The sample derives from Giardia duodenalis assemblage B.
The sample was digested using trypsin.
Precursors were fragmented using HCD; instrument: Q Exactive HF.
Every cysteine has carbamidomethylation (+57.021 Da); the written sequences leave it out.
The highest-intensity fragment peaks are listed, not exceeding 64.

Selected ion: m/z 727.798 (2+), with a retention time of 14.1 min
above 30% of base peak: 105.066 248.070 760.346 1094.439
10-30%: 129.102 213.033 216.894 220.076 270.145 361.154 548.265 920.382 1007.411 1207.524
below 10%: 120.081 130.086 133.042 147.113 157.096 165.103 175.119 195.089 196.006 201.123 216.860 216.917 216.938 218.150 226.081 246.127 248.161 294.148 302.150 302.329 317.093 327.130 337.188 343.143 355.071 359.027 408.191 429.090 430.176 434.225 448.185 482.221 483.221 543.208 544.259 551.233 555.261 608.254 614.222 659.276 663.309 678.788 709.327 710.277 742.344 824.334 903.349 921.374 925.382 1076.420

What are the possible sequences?
SCISSCPDNSEAK (confident, 99%)

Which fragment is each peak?
- 248.070: b2
- 1094.439: y10
- 760.346: y7
- 1007.411: y9
- 1207.524: y11
- 129.102: y1-H2O
- 361.154: b3
- 920.382: y8
- 220.076: a2
- 548.265: y5
- 147.113: y1
- 133.042: imm. C(cam)
- 201.123: y2-NH3
- 218.150: y2
- 448.185: b4
- 130.086: y1-NH3
- 434.225: y4
- 327.130: int. PDN
- 903.349: y8-NH3
- 430.176: b4-H2O
- 343.143: b3-H2O
- 1076.420: y10-H2O